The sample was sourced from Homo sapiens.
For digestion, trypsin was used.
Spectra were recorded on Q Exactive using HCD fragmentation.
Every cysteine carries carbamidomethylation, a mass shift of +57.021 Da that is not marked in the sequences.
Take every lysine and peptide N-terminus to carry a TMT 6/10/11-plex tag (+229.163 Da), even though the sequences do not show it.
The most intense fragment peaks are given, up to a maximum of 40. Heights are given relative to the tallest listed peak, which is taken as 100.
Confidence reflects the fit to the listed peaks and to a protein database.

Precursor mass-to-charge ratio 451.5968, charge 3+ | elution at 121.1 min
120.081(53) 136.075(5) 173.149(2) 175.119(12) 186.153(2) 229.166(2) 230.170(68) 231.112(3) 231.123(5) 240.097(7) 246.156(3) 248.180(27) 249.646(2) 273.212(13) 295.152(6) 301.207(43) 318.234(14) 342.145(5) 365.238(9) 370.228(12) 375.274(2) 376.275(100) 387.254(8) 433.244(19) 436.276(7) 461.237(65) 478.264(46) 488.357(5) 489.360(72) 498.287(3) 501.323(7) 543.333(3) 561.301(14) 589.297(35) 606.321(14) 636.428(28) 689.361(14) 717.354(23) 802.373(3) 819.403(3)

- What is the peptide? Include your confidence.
  ACQQFLK
ID confidence: firm

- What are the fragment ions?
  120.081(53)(immonium F) 136.075(5)(unassigned) 173.149(2)(unassigned) 175.119(12)(unassigned) 186.153(2)(unassigned) 229.166(2)(unassigned) 230.170(68)(cleaved tag) 231.112(3)(unassigned) 231.123(5)(unassigned) 240.097(7)(unassigned) 246.156(3)(unassigned) 248.180(27)(unassigned) 249.646(2)(unassigned) 273.212(13)(a(1)) 295.152(6)(unassigned) 301.207(43)(b(1)) 318.234(14)(unassigned) 342.145(5)(unassigned) 365.238(9)(unassigned) 370.228(12)(unassigned) 375.274(2)(unassigned) 376.275(100)(y(1)) 387.254(8)(unassigned) 433.244(19)(a(2)) 436.276(7)(unassigned) 461.237(65)(b(2)) 478.264(46)(unassigned) 488.357(5)(unassigned) 489.360(72)(y(2)) 498.287(3)(unassigned) 501.323(7)(unassigned) 543.333(3)(unassigned) 561.301(14)(a(3)) 589.297(35)(b(3)) 606.321(14)(unassigned) 636.428(28)(y(3)) 689.361(14)(a(4)) 717.354(23)(b(4)) 802.373(3)(unassigned) 819.403(3)(unassigned)